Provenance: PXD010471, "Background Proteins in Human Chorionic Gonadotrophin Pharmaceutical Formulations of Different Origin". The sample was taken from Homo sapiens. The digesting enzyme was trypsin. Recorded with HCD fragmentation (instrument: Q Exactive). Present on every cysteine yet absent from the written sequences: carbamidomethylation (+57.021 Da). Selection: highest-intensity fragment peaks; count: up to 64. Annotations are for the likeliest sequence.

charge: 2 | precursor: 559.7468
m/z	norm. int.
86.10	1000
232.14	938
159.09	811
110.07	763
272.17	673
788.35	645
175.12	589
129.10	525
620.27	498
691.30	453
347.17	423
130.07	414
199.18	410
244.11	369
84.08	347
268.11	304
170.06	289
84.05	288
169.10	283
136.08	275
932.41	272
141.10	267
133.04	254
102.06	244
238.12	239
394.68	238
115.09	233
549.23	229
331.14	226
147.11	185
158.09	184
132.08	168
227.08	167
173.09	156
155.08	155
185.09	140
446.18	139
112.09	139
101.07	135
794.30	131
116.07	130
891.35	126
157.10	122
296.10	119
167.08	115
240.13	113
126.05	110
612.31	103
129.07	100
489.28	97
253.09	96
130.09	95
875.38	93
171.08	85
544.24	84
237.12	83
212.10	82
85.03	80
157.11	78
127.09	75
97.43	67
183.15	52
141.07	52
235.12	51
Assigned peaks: 175.12 -> y1 +R, 232.14 -> y2 +G, 347.17 -> y3 +D, 549.23 -> y5 +SD, 620.27 -> y6 +A, 691.30 -> y7 +A, 788.35 -> y8 +P, 394.68 -> y8(2+), 875.38 -> y9 +S, 932.41 -> y10 +G, 244.11 -> b2 +WG, 331.14 -> b3 +S, 157.11 -> y1-18, 158.09 -> y1-17, 240.13 -> int(PAA), 112.09 -> Imm-R-17, 159.09 -> Imm-W
Suggested sequence: WGSPAASDDGR
Estimated probability: 0.99
Lower-ranked matches: n/a
Formula: C46H67N15O18
Calculated monoisotopic mass: 1117.4789 Da
Precursor error: +0.2 ppm
Explained intensity: 38%
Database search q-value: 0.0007
Protein: Inter-alpha-trypsin inhibitor heavy chain H4 (ITIH4, Q14624)
Species: Homo sapiens
Termini: one end was not made by the enzyme
Residues whose order the peaks leave open: S7-D8